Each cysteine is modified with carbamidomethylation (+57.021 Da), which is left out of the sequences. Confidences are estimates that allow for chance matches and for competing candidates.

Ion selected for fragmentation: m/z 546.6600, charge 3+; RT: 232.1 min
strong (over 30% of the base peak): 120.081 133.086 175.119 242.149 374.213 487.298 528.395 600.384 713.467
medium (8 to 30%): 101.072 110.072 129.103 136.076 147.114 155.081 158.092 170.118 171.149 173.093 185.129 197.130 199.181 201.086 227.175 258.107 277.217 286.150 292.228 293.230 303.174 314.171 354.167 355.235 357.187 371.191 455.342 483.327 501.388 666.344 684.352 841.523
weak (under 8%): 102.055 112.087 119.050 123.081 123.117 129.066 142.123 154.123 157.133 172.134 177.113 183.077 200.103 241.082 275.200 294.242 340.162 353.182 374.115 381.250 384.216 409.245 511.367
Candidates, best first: {"EALLQELQLIIAQR": "firm"}
Modified residues: none
Calculated monoisotopic mass: 1636.9512 Da
Precursor error: +4.2 ppm
Backbone bonds with an ion: 10 of 13
Organism: Homo sapiens
Neutral mass: 1636.958 Da
Residues whose order the peaks leave open: E1-A2, L4-E6
Peak assignments: 487.298 [y4] | 600.384 [y5] | 175.119 [y1] | 374.213 [y3] | 713.467 [y6] | 242.149 [internal-LQ] | 841.523 [y7] | 258.107 [internal-QE] | 201.086 [b2] | 314.171 [b3] | 286.150 [y2-NH3] | 101.072 [immonium Q] | 199.181 [internal-LL-CO] | 371.191 [internal-LQE] | 684.352 [b6] | 173.093 [a2] | 303.174 [y2] | 227.175 [internal-LL] | 158.092 [y1-NH3] | 355.235 [internal-LLQ] | 357.187 [y3-NH3] | 185.129 [internal-AL] | 666.344 [b6-H2O] | 200.103 [internal-AQ] | 409.245 [b4-H2O] | 102.055 [a1] | 183.077 [b2-H2O] | 112.087 [immonium R-NH3] | 353.182 [internal-LQE-H2O] | 157.133 [internal-AL-CO]

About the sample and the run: Sample organism: Homo sapiens. Experimental condition: strain: HUVEC (primary human umbilical vein endothelial cells); material: endothelial cells; extract: cytoplasmic protein fraction; treatment: untreated control; method: Q Exactive, data-dependent acquisition, label-free. Protein cleavage by trypsin. Which fragmentation method? HCD.